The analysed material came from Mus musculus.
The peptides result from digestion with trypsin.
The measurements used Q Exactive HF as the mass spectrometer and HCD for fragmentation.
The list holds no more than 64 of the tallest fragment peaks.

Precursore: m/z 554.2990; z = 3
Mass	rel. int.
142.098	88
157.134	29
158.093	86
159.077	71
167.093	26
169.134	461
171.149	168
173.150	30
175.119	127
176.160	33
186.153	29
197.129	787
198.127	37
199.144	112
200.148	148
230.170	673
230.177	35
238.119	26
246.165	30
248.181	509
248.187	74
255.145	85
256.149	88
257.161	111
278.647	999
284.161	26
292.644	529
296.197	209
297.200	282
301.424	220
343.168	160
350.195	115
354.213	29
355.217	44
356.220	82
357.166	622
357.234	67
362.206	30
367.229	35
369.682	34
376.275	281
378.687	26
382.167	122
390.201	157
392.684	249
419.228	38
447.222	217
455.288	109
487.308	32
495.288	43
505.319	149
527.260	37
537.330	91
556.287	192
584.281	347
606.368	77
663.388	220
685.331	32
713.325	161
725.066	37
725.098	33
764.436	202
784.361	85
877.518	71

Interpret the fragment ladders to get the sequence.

With a charge of 3+, the precursor at m/z 554.2990 amounts to 1659.875 Da as a neutral molecule.

y series read C-terminus first; origin at water plus a proton (19.018):
y1 376.275: +357.257 = K(+229.16)
y2 505.319: +129.044 = E
y3 606.368: +101.049 = T
y4 663.388: +57.020 = G
y5 764.436: +101.048 = T
y6 877.518: +113.082 = L/I
From the final y ion to the whole peptide (MH+): 783.36 = an open gap

b series, reading in from the N-terminus, initial value a proton (1.007):
b1 390.201: +389.194 = C(+57.02) with the terminal +229.16
b2 447.222: +57.021 = G
b3 584.281: +137.059 = H
b4 713.325: +129.044 = E
b5 784.361: +71.036 = A

It matches [+229.1629]-C[+57.0215]GHEALTGTEK[+229.1629], which is 1659.866 Da by calculation. Telling L from I takes more than these masses.

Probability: 99%
Peak labels: {"230.17": "cleaved tag", "357.17": "b4²⁺", "292.64": "b3²⁺", "584.28": "b3", "376.28": "y1", "392.68": "b5²⁺", "663.39": "y4", "447.22": "b2", "764.44": "y5", "556.29": "a3", "713.33": "b4", "390.20": "b1", "505.32": "y2", "784.36": "b5", "606.37": "y3", "877.52": "y6", "419.23": "a2", "685.33": "a4", "487.31": "y2-H2O", "362.21": "a1"}